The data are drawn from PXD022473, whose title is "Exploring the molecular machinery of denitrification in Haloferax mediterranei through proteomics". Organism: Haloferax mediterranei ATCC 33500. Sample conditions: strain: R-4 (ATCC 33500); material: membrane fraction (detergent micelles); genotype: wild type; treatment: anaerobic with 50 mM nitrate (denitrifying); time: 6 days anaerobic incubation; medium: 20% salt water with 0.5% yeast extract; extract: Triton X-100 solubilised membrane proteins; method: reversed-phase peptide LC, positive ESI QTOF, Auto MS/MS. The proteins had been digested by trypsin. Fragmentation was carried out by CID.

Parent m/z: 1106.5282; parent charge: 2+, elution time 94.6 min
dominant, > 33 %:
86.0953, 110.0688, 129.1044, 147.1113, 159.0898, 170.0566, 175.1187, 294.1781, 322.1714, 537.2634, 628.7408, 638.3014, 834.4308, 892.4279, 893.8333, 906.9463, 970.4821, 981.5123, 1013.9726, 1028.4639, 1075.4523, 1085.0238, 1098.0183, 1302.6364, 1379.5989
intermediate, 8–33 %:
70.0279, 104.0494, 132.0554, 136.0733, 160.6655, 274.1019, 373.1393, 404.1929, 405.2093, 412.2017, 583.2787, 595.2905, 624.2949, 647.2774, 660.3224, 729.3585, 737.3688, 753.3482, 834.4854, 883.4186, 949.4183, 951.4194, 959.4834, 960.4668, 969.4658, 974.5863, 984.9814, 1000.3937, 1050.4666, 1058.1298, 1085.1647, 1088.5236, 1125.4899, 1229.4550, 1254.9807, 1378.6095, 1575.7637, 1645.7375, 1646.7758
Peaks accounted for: Imm-L/I at 86.10; Imm-H at 110.07; a1+ at 129.10; Imm-Y at 136.07; y1+ at 147.11; Imm-W at 159.09; y2+ at 294.18; y3-H2O+ at 405.21; b3-H2O+ at 412.20; y4+ at 537.26; y5+ at 624.29; b5+ at 638.30; y6+ at 737.37; y7+ at 834.43; y17-NH3++ at 883.42; b10-H2O+ at 949.42; b18-NH3++ at 951.42; y8+ at 981.51; y18++ at 984.98; y19++ at 1028.46; b11-H2O+ at 1050.47; p-NH3++ at 1098.02; y11+ at 1302.64; b13+ at 1378.61
Assignment: [Carbamyl]-LSWHAGGTGGTYFPLSNEFK
P(correct): 70%
Precursor neutral mass: 2211.042 Da